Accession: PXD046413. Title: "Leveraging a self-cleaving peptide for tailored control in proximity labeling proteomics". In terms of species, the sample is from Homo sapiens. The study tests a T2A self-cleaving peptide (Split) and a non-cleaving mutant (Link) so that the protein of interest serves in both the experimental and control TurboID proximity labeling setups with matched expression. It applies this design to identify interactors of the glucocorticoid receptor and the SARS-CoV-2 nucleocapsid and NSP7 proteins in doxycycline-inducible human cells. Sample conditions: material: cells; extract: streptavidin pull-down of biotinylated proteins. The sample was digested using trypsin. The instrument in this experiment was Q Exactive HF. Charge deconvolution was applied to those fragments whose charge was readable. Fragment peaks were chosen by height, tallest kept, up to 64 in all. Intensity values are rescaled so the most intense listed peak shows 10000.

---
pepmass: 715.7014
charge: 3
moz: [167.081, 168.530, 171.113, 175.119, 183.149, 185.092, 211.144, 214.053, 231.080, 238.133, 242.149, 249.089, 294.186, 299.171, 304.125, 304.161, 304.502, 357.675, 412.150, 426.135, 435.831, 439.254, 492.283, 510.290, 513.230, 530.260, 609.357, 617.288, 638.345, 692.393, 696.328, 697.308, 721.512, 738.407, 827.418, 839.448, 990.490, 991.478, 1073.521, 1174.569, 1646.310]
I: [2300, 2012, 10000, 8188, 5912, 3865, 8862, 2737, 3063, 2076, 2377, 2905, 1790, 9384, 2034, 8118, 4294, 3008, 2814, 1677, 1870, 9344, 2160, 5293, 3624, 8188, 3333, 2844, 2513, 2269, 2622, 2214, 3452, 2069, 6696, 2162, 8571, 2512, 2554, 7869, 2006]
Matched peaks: 171.113: b2 | 299.171: b3 | 439.254: PLLD internal | 211.144: PL internal | 990.490: y8 | 175.119: y1 | 530.260: y4 | 304.161: y2 | 1174.569: y10-CH4SO | 827.418: y7 | 183.149: PL-CO internal | 510.290: PLLDA internal | 185.092: PS internal | 513.230: y4-NH3 | 609.357: PLLDAV internal | 231.080: TM(+15.99)-H2O internal | 357.675: y6(2+) | 249.089: TM(+15.99) internal | 617.288: y5 | 696.328: y6-H2O | 1073.521: y9-CH4SO | 242.149: IQ internal | 167.081: PS-H2O internal | 697.308: y6-NH3 | 492.283: b5-NH3
Best candidate: GIQPLLDAVTM(+15.99)YLPSPEER
Conf.: 99%
Close rivals: none close
Modified residues: oxidation on M11
Theoretical neutral mass: 2144.0824 Da
Mass error: +0.0 ppm
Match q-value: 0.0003
Organism: Homo sapiens
Neutral mass: 2144.082 Da